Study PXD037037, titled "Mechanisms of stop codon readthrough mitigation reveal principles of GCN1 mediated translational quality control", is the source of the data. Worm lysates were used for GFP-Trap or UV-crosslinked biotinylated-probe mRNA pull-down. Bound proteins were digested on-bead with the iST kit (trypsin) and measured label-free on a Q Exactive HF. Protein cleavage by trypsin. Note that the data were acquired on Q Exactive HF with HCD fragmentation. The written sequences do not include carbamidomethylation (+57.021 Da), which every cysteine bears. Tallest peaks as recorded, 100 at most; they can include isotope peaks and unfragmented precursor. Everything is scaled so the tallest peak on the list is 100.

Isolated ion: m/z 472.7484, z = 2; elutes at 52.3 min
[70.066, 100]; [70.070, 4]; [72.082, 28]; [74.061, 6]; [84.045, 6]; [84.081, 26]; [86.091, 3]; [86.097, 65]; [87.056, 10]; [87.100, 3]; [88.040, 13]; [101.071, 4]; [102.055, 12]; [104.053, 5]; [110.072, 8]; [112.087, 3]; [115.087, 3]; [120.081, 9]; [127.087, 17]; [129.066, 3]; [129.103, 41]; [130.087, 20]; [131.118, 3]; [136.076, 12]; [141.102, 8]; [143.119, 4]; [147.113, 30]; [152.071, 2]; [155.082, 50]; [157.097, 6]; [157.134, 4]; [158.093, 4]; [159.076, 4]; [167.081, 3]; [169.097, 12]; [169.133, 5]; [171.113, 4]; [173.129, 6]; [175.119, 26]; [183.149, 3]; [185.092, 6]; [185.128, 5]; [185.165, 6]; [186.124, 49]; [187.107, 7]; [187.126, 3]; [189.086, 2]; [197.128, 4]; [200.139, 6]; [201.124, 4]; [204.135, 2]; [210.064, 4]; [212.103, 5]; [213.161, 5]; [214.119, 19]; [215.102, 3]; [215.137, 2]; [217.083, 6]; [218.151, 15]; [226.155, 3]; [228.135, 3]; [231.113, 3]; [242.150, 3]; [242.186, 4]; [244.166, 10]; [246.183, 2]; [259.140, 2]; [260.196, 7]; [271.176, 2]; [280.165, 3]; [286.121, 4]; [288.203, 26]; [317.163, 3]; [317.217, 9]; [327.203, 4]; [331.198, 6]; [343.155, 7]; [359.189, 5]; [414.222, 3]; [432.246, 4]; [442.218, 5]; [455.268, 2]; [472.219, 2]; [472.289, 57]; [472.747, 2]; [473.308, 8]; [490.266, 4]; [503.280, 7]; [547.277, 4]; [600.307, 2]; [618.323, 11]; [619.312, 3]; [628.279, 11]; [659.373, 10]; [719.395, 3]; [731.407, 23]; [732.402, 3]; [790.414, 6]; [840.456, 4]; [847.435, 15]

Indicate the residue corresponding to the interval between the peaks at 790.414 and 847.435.
The observed gap, 57.021, agrees with the residue mass of glycine (G), 57.021.

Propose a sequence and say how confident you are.
PGMGVADVAK
Match confidence: very strong

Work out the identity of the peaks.
y1 at 147.113; y2 at 218.151; y3 at 317.217; y4 at 432.246; y5 at 503.280; y7 at 659.373; y8 at 790.414; y9 at 847.435; b2 at 155.082; b3 at 286.121; b5 at 442.218; b7 at 628.279; y1-H2O at 129.103; y1-NH3 at 130.087; y2-H2O at 200.139; y2-NH3 at 201.124; a2 at 127.087; precursor++ at 472.747; internal GVA at 228.135; immonium P at 70.066; immonium V at 72.082; immonium K-NH3 at 84.081; immonium D at 88.040; immonium M at 104.053

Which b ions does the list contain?
b2, b3, b5 and b7.

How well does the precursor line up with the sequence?
That is an error of +2.7 ppm, since the calculated m/z is 472.7471.